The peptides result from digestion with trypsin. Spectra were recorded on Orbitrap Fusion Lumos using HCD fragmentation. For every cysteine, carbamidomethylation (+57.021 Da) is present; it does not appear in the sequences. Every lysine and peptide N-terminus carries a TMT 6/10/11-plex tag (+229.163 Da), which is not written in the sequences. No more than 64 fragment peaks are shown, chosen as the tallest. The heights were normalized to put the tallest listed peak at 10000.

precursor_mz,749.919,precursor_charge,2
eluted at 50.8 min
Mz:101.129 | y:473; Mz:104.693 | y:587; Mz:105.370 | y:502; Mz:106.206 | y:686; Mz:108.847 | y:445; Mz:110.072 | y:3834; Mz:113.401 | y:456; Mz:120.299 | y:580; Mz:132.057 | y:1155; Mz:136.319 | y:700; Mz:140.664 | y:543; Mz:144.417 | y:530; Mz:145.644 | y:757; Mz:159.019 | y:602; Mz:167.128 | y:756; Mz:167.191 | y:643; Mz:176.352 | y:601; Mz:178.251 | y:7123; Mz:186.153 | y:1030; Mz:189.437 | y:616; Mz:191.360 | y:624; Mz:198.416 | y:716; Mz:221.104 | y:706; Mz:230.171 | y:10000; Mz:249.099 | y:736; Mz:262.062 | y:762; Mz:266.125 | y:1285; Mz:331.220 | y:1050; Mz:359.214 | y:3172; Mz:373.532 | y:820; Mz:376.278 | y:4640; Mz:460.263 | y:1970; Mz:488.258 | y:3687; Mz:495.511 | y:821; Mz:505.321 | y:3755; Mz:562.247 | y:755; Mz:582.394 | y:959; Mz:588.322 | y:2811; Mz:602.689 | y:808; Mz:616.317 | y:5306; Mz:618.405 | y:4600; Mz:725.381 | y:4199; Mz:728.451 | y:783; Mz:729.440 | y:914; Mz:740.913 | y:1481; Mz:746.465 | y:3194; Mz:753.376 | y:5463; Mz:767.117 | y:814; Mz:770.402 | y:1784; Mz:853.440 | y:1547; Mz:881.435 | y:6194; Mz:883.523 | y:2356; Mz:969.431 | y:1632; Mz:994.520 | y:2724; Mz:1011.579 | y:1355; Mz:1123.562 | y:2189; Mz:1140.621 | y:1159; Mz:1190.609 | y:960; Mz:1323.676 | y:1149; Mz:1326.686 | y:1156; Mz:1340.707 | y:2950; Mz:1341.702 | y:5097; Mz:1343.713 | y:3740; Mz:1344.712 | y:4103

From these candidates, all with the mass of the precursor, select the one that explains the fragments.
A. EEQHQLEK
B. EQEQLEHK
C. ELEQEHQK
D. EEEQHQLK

Final answer: A, EEQHQLEK. How many b and y ions does each candidate match? 14 for A, 6 for B, 4 for C and 6 for D.

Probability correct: 0.99
Matched peaks: 230.17 (intact tag), 881.44 (b5), 753.38 (b4), 616.32 (b3), 376.28 (y1), 618.41 (y3), 725.38 (a4), 110.07 (Imm-H), 505.32 (y2), 488.26 (b2), 746.47 (y4), 359.21 (b1), 588.32 (a3), 994.52 (b6), 883.52 (y5), 1123.56 (b7), 460.26 (a2), 853.44 (a5), 740.91 (parent-H2O 2+), 1011.58 (y6), 266.13 (internal-QH), 1140.62 (y7), 331.22 (a1), 729.44 (y4-NH3), 728.45 (y4-H2O)